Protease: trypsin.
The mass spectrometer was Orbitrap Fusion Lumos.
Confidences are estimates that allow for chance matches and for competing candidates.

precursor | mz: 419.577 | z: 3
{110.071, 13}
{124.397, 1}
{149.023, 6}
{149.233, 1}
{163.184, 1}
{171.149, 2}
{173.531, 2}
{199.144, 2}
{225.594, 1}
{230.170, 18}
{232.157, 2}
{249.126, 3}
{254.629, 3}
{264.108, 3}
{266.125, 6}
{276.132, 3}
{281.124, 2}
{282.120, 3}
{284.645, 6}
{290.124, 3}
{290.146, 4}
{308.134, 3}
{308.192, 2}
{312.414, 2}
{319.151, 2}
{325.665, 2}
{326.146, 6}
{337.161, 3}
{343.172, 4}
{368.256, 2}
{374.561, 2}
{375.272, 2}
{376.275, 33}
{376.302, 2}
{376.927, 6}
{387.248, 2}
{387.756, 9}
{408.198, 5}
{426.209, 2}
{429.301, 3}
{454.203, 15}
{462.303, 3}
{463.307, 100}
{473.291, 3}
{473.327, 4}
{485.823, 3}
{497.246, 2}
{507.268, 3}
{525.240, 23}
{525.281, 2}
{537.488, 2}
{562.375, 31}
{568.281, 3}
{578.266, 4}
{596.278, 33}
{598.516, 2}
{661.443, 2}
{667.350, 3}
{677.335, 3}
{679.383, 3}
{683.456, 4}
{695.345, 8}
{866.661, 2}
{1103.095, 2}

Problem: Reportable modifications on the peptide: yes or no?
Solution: Yes, it has a TMT 6/10/11-plex tag on K10.

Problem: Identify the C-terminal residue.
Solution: Lysine, written K.

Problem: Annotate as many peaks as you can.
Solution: 376.275 y1+; 463.307 y2+; 232.157 y2++; 562.375 y3+; 661.443 y4+; 326.146 b3+; 454.203 b4+; 525.240 b5+; 596.278 b6+; 695.345 b7+; 308.134 b3-H2O+; 578.266 b6-H2O+; 677.335 b7-H2O+; 426.209 a4+; 497.246 a5+; 568.281 a6+; 667.350 a7+; 171.149 int(VV-CO); 199.144 int(VV); 266.125 int(HQ); 337.161 int(HQA); 408.198 int(HQAA); 110.071 immonium H; 230.170 cleaved tag

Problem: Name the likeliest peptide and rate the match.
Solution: STHQAAVVSK(tmt)
Est. probability: 99%
Runners-up: -

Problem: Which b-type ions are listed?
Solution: b3, b4, b5, b6 and b7.

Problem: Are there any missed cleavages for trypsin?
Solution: None present.